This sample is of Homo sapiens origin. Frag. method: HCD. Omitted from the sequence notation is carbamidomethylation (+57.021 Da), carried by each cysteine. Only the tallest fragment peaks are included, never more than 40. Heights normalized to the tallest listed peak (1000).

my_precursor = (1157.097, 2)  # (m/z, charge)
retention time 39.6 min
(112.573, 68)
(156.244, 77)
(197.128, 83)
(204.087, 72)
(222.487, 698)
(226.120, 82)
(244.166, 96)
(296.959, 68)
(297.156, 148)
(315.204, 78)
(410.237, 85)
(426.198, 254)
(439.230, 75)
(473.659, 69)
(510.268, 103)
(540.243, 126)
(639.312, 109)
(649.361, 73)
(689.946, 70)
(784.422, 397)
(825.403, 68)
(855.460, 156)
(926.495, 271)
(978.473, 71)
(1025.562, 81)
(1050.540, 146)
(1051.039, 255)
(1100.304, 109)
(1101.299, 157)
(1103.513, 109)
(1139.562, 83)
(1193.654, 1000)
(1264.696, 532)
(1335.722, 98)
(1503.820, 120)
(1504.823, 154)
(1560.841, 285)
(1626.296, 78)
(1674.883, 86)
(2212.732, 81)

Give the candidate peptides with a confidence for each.
AAAPQAENGPAAAPAVAAPAATEAPK - very strong

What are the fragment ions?
mz,ion
226.120,int PQ
244.166,y2
297.156,int APQ
315.204,y3
426.198,int PQAE
439.230,b5
510.268,b6
540.243,int PQAEN
639.312,b7
784.422,y8
855.460,y9
926.495,y10
978.473,b11
1025.562,y11
1050.540,y23^2
1051.039,y23^2 13C
1103.513,b13-NH3
1193.654,y13
1264.696,y14
1335.722,y15
1503.820,y17
1504.823,y17 13C
1560.841,y18
1674.883,y19

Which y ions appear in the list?
y2, y3, y8, y9, y10, y11, y13, y14, y15, y17, y18, y19 and y23.